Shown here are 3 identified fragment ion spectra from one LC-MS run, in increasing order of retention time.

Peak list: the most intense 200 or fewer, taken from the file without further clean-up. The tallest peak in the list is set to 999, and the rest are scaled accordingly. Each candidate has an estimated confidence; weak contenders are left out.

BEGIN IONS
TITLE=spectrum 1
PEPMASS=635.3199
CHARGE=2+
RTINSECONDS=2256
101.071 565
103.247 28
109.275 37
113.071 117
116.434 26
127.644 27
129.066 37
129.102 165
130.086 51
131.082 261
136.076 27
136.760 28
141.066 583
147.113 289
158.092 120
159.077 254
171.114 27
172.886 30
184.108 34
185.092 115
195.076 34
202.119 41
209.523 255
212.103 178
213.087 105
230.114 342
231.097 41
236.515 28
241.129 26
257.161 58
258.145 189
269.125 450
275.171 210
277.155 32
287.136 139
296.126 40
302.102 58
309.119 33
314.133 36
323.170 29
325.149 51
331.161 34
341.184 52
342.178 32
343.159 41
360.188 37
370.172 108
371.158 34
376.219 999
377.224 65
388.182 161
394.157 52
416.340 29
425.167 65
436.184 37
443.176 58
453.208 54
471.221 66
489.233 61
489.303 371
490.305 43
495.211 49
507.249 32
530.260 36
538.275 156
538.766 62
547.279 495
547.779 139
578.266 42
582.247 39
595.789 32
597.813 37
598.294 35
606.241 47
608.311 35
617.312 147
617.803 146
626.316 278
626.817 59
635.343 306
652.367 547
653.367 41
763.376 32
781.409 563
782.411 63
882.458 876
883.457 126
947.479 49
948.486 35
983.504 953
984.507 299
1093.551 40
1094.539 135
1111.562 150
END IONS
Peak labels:
101.07 → imm. Q
129.10 → y1-H2O
130.09 → y1-NH3
131.08 → a2
136.08 → imm. Y
141.07 → b2-H2O
147.11 → y1
159.08 → b2
202.12 → int(TQ-CO)
212.10 → int(TQ-H2O)
213.09 → int(TE-H2O)
230.11 → int(TQ)
231.10 → int(TE)
257.16 → y2-H2O
258.15 → y2-NH3
269.13 → b3-H2O
275.17 → y2
277.16 → int(YI)
287.14 → b3
331.16 → int(TQT)
360.19 → a4
370.17 → b4-H2O
371.16 → b4-NH3
376.22 → y3
377.22 → y3 iso1
388.18 → b4
471.22 → b5-H2O
489.23 → b5
489.30 → y4
490.31 → y4 iso1
495.21 → int(TTEY)
507.25 → int(TEYI)
547.28 → y9-H2O^2
547.78 → y9-H2O^2 iso1
598.29 → y10-NH3^2
626.32 → precursor-H2O^2
626.82 → precursor-H2O^2 iso1
652.37 → y5
653.37 → y5 iso1
781.41 → y6
782.41 → y6 iso1
882.46 → y7
883.46 → y7 iso1
983.50 → y8
984.51 → y8 iso1
1093.55 → y9-H2O
1094.54 → y9-NH3
1111.56 → y9
Assignment: GTQTTEYITQK - almost certain

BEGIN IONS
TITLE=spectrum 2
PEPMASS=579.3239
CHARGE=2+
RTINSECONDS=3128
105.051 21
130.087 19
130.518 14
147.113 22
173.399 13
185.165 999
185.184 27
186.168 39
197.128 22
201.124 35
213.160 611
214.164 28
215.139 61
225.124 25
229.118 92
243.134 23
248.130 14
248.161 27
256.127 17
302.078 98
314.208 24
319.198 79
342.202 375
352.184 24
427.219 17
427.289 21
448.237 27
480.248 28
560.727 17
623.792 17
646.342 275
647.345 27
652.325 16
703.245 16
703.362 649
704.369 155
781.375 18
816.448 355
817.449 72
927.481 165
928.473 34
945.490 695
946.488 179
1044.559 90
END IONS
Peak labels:
130.09 → y1-NH3
147.11 → y1
185.17 → a2
186.17 → a2 iso1
201.12 → int(VE-CO)
213.16 → b2
214.16 → b2 iso1
215.14 → int(EL-CO)
225.12 → int(EL-H2O)
229.12 → int(VE)
243.13 → int(EL)
248.16 → y2
256.13 → int(GPT)
314.21 → a3
319.20 → y3
342.20 → b3
352.18 → y7^2
448.24 → y4
646.34 → y6
647.35 → y6 iso1
703.36 → y7
704.37 → y7 iso1
816.45 → y8
817.45 → y8 iso1
927.48 → y9-H2O
945.49 → y9
946.49 → y9 iso1
1044.56 → y10
Assignment: IVELGPTEATK - almost certain

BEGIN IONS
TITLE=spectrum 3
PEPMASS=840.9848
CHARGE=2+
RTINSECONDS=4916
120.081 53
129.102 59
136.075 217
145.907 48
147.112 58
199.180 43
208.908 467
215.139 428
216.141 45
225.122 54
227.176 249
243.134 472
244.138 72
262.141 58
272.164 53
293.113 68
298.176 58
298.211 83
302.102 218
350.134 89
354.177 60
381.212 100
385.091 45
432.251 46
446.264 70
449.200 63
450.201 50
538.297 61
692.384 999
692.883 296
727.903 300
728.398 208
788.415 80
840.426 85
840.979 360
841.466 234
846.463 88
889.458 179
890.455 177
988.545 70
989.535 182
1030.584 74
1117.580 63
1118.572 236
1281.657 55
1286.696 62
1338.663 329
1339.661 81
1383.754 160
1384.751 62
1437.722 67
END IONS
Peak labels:
199.18 → a2
227.18 → b2
298.21 → b3
354.18 → int(PGAQ)
432.25 → y3
538.30 → int(PGAQAI)
692.38 → y13^2
692.88 → y13^2 iso1
727.90 → y14^2
728.40 → y14^2 iso1
840.98 → precursor^2
846.46 → y7
1030.58 → y9
1286.70 → y12
1383.75 → y13
1384.75 → y13 iso1
Assignment: LLAPGAQAITDVVKER - highly likely

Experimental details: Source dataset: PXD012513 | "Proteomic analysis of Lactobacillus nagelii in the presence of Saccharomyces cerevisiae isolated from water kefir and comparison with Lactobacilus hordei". Conditions of this sample: organism: Liquorilactobacillus hordei; strain: TMW 1.1822; material: whole culture cells; treatment: none (single culture); time: 10 hour; medium: water kefir medium. Proteins were subjected to digestion with trypsin. The fragmentation method was HCD, and the measurements were made on Q Exactive HF.